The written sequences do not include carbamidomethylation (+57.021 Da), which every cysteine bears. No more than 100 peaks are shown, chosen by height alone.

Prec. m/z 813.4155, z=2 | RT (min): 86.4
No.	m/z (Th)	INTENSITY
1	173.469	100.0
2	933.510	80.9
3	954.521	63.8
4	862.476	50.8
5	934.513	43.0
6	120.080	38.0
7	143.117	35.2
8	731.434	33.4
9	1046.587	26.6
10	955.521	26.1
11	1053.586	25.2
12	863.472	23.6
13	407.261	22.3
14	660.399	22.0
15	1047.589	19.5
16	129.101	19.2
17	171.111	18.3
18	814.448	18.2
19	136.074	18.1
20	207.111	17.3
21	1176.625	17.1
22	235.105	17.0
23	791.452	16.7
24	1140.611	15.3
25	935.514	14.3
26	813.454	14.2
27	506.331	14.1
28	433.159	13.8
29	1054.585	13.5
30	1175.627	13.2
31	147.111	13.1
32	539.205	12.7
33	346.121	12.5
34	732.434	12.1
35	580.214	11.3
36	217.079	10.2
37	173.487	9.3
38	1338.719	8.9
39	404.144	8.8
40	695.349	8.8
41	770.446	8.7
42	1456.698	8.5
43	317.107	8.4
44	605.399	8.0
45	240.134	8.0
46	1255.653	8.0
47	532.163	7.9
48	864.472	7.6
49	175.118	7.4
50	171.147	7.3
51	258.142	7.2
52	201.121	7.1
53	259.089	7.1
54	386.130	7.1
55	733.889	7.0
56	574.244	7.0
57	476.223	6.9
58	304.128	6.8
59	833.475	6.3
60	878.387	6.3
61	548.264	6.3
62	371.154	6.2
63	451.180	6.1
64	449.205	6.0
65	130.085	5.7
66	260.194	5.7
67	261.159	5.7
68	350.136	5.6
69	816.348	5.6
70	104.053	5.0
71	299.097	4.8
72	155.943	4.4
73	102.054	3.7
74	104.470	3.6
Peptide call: FSSEEIAMATVTALR
Confidence: 99%
Precursor mass error: +2.1 ppm | Explained intensity: 41% | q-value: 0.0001 | Observed mass: 1624.816 Da | Order not fixed by the main ion series: F1-S2, S3-E4, T10-L14
Peak annotations: y1 +R at 175.118, y6 at 660.399, y7 +A at 731.434, y8 +M at 862.476, y9 +A at 933.510, y10 +I at 1046.587, y11 +E at 1175.627, b2 +FS at 235.105, b4 +SE at 451.180, b5 +E at 580.214, b3-H2O at 304.128, a2 at 207.111, internal SEE at 346.121, imm E at 102.054, imm M at 104.053, imm F at 120.080, y7 M+1 at 732.434, y8 M+1 at 863.472, y8 M+2 at 864.472, y9 M+1 at 934.513, y9 M+2 at 935.514, y10 M+1 at 1047.589, y11 M+1 at 1176.625
Looks chimeric with: GLSDNSVYADVVFLK, charge 2, m/z 813.92; its peaks: y1 at 147.111, b2 at 171.111, b3 at 258.142, y2 at 260.194, y3 at 407.261, y4 at 506.331, b6 at 574.244, y5 at 605.399, y8 at 954.521, y9 at 1053.586

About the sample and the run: Sample from Labeo rohita. Sample details: material: intestine tissue; treatment: vehicle (PBS injection); time: 48 hours post infection. Enzyme: trypsin. Acquisition details: instrument Orbitrap Fusion, fragmentation HCD.